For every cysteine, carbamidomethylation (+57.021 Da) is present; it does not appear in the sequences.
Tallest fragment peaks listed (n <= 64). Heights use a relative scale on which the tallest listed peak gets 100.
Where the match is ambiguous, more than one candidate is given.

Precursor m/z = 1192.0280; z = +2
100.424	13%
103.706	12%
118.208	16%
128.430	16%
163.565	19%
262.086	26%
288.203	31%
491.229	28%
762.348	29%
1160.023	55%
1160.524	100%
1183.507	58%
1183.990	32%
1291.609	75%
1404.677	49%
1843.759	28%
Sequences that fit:
1. M[Oxidation]NKTEDDELGTEELSEEELR (prob. 90%)
Mods: oxidation on M1 | Molecular formula: C95H155N25O44S | Precursor mass error: +1.4 ppm | Explained intensity: 72% | Backbone bonds with an ion: 5 of 19 | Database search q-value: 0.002 | Source protein: DNA replication licensing factor mcm7-B (mcm7-b, Q7ZXB1) | Residues: 305-324 | Order taken from the database: M1-N2, K3-T4, E5-E8, G10-E18, L19-R20
Assigned peaks: 262.086 b2; 288.203 y2; 491.229 b4; 1160.023 prec-CH4SO(2+); 1160.524 prec-CH4SO(2+) iso1; 1183.507 prec-NH3(2+); 1291.609 y11; 1404.677 y12

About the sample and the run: Sample from Xenopus laevis. Experimental condition: material: egg extract replicating chromatin; fraction: band 06. The proteins were cleaved with trypsin. Analysis was carried out on Orbitrap Fusion Lumos.